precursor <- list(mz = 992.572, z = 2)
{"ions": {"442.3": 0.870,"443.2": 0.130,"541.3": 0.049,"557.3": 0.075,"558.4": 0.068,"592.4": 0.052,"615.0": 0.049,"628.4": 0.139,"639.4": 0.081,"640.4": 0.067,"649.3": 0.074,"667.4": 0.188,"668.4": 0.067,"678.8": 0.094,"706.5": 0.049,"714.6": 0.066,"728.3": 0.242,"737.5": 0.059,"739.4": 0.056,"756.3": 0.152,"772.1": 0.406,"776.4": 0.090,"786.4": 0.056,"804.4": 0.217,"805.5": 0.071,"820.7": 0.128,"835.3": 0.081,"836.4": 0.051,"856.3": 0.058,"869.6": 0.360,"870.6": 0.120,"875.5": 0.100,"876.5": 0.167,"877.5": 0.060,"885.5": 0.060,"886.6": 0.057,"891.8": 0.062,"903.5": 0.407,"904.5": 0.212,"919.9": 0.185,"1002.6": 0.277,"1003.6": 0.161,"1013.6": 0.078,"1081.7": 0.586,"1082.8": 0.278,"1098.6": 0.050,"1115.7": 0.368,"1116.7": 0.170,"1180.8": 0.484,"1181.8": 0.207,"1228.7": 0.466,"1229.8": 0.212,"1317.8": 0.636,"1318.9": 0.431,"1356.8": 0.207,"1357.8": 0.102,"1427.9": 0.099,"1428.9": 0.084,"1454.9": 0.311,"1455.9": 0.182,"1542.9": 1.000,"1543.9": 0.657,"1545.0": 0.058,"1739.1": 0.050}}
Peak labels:
b14 1542.9
y4 442.3
b14 13C 1543.9
y12 1317.8
y10 1081.7
y11 1180.8
b11 1228.7
y12 13C 1318.9
b8 903.5
b14^2 772.1
b10 1115.7
y8 869.6
y13 1454.9
y10 13C 1082.8
b9 1002.6
y13^2 728.3
b7 804.4
b11 13C 1229.8
b8 13C 904.5
y11 13C 1181.8
b12 1356.8
b6 667.4
y13 13C 1455.9
b10 13C 1116.7
b9 13C 1003.6
y7 756.3
y6 628.4
y4 13C 443.2
b15^2 820.7
y8 13C 870.6
b12 13C 1357.8
a8 875.5
b13 1427.9
b12^2 678.8
a7 776.4
b13 13C 1428.9
y15^2 835.3
a6 639.4
y5 557.3
b6-H2O 649.3
b7 13C 805.5
b6 13C 668.4
b13^2 714.6
y16^2 891.8
b8-H2O 885.5
y7-NH3 739.4
b7-H2O 786.4
b10-NH3 1098.6
b16 1739.1
y10^2 541.3
b11^2 615.0
Best match: MALTLHHVVLLQADPVVK (high)
Modified residues: none | Chemical formula: C91H154N24O23S | Intensity explained: 92% | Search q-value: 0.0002 | Precursor neutral mass: 1983.129 Da | Order not shown by the fragments: M1-A2, T4-L5, V17-K18

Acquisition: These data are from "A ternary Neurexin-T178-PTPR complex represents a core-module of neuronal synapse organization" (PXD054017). Species listed for the study: Mus musculus and Rattus norvegicus. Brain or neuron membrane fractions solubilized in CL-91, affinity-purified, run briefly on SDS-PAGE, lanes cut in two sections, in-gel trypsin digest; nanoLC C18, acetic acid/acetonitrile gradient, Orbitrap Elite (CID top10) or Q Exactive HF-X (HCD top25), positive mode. The sample: material: brain membrane fraction; treatment: affinity purification with anti-NRX1A; method: Orbitrap Elite, CID top10. Proteolysis: trypsin. Fragmentation type: CID. The fragment scans are low resolution (about ±0.5 m/z).